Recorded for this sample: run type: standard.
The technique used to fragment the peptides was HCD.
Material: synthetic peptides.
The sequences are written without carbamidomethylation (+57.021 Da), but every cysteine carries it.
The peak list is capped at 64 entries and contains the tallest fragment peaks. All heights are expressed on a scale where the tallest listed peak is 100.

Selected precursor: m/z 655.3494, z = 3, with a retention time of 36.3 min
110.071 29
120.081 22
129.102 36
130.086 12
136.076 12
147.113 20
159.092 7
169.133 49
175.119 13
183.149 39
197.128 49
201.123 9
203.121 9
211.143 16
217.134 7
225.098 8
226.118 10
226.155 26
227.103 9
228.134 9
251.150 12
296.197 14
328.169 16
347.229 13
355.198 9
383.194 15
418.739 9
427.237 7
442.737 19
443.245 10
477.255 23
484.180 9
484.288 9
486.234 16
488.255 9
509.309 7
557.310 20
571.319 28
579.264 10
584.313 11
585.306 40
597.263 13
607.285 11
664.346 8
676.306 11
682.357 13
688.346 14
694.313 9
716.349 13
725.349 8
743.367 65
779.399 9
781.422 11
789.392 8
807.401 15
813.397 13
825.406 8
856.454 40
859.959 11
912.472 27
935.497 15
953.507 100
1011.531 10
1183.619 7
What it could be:
- VPVMPKEMVPLGDSHSLK [0.99]
Mods: none
Calculated monoisotopic mass: 1963.0271 Da
Mass error: -0.4 ppm
Matched intensity: 70%
Bonds covered: 12 of 17
Peak annotations: 147.11 is y(1), 347.23 is y(3), 484.29 is y(4), 571.32 is y(5), 743.37 is y(7), 856.45 is y(8), 953.51 is y(9), 477.26 is y(9)^2+, 1183.62 is y(11), 197.13 is b(2), 296.20 is b(3), 427.24 is b(4), 781.42 is b(7), 912.47 is b(8), 1011.53 is b(9), 129.10 is y(1)-H2O, 130.09 is y(1)-NH3, 725.35 is y(7)-H2O, 935.50 is y(9)-H2O, 169.13 is a(2), 183.15 is int(PL-CO), 201.12 is int(SL), 211.14 is int(PL), 225.10 is int(SH), 226.16 is int(PK), 328.17 is int(PVM), 355.20 is int(PKE), 383.19 is int(PLGD), 486.23 is int(MPKE), 488.26 is int(KEMV), 585.31 is int(PKEMV), 607.29 is int(PLGDSH), 682.36 is int(PVMPKE), 110.07 is immonium H